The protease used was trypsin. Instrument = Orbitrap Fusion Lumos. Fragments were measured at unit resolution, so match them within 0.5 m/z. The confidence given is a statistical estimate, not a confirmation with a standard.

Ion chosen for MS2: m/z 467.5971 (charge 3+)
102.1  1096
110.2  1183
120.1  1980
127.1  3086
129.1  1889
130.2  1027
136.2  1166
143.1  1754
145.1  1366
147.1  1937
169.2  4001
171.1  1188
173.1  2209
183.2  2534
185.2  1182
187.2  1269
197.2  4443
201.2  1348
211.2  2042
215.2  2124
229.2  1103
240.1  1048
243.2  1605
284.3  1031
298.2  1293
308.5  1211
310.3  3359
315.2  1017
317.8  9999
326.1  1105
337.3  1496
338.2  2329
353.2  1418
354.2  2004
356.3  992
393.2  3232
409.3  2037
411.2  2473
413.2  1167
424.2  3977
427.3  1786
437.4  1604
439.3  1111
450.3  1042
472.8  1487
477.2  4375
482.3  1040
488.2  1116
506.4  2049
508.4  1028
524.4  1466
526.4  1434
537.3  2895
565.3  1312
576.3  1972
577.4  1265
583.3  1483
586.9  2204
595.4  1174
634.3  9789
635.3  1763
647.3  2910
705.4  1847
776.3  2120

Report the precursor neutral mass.
First m/z − 1.00728, then × 3: 1399.769 Da.

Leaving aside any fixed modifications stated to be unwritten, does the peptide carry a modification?
Yes, the peptide bears oxidation to kynurenine on W12.

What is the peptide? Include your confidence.
GDPVLTLAPLSW(+3.99)K
Estimated probability: 0.90

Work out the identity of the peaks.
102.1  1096 ?
110.2  1183 ?
120.1  1980 ?
127.1  3086 ?
129.1  1889 y1-H2O+
130.2  1027 ?
136.2  1166 ?
143.1  1754 ?
145.1  1366 a2+
147.1  1937 y1+
169.2  4001 y2++
171.1  1188 ?
173.1  2209 b2+
183.2  2534 ?
185.2  1182 ?
187.2  1269 ?
197.2  4443 ?
201.2  1348 ?
211.2  2042 ?
215.2  2124 ?
229.2  1103 ?
240.1  1048 ?
243.2  1605 ?
284.3  1031 ?
298.2  1293 ?
308.5  1211 ?
310.3  3359 ?
315.2  1017 ?
317.8  9999 y5++
326.1  1105 ?
337.3  1496 y2+
338.2  2329 ?
353.2  1418 y6++
354.2  2004 ?
356.3  992 ?
393.2  3232 ?
409.3  2037 ?
411.2  2473 ?
413.2  1167 ?
424.2  3977 y3+
427.3  1786 ?
437.4  1604 ?
439.3  1111 ?
450.3  1042 ?
472.8  1487 ?
477.2  4375 ?
482.3  1040 b5+
488.2  1116 ?
506.4  2049 ?
508.4  1028 ?
524.4  1466 ?
526.4  1434 ?
537.3  2895 y4+
565.3  1312 b6-H2O+
576.3  1972 ?
577.4  1265 ?
583.3  1483 b6+
586.9  2204 ?
595.4  1174 ?
634.3  9789 y5+
635.3  1763 y5+ M+1
647.3  2910 ?
705.4  1847 y6+
776.3  2120 ?

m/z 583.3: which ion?
m/z 583.3 is assigned as b6+, that is, the first 6 residues (GDPVLT), charge 1+.